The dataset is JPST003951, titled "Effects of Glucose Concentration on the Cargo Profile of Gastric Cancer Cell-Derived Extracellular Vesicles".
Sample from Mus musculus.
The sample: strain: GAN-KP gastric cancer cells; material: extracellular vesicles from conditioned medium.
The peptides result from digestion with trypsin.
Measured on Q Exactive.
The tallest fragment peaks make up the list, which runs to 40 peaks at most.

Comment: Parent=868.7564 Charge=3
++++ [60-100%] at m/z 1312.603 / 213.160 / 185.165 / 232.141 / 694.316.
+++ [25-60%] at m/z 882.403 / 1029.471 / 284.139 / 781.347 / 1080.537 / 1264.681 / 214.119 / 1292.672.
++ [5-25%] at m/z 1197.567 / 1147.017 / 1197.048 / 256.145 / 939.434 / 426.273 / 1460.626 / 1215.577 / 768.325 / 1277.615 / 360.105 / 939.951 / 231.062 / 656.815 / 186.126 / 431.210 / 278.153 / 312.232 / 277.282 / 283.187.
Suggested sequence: IVVNVSDKNDHAPWFTSPSYDGR, 99%
Elemental formula: C116H170N32O37; Theoretical neutral mass: 2603.2405 Da; Mass error: +2.6 ppm; Share of listed intensity explained: 80%; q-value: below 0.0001; Organism: Mus musculus; Observed mass: 2603.247 Da
Labelled peaks: y2 232.141; y6 694.316; y7 781.347; y8 882.403; y9 1029.471; y11 1312.603; y11++ 656.815; y16++ 939.434; y20++ 1147.017; b2 213.160; b3 312.232; b4 426.273; b12 1292.672; b22++ 1215.577; a2 185.165; VN-CO internal 186.126; VN internal 214.119; PW-CO internal 256.145; PW internal 284.139; PWF internal 431.210